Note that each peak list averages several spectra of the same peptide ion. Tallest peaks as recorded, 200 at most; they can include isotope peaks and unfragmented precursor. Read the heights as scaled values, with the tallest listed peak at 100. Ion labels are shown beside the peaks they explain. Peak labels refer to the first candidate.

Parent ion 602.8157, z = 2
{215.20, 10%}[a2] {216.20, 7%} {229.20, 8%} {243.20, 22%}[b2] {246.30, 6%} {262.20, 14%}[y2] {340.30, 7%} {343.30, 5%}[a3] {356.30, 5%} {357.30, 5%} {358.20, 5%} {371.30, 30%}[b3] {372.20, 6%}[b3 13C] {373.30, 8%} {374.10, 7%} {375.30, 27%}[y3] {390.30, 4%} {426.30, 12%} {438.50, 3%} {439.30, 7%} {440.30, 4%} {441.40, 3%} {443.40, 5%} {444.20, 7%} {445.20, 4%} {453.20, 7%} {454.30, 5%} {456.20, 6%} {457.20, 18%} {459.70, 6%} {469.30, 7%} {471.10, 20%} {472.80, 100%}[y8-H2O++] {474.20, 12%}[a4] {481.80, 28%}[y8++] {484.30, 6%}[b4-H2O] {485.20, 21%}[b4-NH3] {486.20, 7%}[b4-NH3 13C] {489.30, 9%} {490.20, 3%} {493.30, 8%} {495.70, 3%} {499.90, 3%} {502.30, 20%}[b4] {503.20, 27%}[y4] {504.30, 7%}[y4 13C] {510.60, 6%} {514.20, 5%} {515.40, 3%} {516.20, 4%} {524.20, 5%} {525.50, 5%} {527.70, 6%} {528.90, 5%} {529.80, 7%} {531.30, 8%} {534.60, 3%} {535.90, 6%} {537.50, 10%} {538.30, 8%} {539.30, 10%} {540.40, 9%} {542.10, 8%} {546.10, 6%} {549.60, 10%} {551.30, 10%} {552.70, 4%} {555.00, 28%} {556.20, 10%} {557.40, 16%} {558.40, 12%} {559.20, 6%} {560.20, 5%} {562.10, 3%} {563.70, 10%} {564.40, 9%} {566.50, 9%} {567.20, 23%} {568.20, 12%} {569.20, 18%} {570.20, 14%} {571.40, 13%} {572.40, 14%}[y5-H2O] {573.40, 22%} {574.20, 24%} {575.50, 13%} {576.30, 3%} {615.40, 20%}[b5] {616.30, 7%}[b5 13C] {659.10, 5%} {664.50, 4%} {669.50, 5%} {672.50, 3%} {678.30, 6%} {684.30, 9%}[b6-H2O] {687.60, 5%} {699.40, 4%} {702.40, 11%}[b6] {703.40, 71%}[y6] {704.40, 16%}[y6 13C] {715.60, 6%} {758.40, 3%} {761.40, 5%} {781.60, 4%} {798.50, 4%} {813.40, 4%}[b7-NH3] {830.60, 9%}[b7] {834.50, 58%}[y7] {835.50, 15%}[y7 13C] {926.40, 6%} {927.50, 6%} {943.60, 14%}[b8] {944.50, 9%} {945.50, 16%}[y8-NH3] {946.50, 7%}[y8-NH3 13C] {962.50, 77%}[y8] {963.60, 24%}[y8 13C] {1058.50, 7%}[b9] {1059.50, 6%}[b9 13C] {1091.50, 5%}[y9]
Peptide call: LEQMISQIDK
Assignment confidence: 0.99
Mods: none
Share of listed intensity explained: 52%
Order taken from the database: none

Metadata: In terms of species, the sample is from Escherichia coli. The spectra were recorded with CID fragmentation. Expect fragment mass errors of up to 0.5 m/z.